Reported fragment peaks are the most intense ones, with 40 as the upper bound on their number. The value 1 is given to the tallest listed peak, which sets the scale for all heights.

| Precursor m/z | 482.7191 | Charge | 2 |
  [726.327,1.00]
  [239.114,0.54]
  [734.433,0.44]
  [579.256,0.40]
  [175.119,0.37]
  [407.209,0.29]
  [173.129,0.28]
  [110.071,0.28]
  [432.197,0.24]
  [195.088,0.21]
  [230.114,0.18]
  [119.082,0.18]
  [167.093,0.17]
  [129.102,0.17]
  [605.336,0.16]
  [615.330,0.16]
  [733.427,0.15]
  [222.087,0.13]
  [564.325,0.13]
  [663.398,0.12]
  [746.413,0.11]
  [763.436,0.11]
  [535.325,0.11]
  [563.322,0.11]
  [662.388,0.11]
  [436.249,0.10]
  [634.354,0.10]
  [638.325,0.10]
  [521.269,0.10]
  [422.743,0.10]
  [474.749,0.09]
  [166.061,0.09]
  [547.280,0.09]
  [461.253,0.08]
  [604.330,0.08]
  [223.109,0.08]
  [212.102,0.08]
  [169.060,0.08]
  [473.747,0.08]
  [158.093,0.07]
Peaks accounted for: 175.119 = y1, 407.209 = y3, 579.256 = y5, 726.327 = y6, 432.197 = y7^2+, 239.114 = b2, 158.093 = y1-17, 110.071 = imm(H)
Peptide call: THFGDTMR (0.99)
Modified residues: none | Mass error: +0.4 ppm | Matched intensity: 43% | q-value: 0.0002 | Protein's organism: Mycobacterium tuberculosis | Precursor neutral mass: 963.424 Da

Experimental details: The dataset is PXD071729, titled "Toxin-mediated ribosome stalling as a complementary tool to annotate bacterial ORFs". Taxon: Mycobacterium tuberculosis H37Rv. Protease: trypsin. The data come from Orbitrap Eclipse.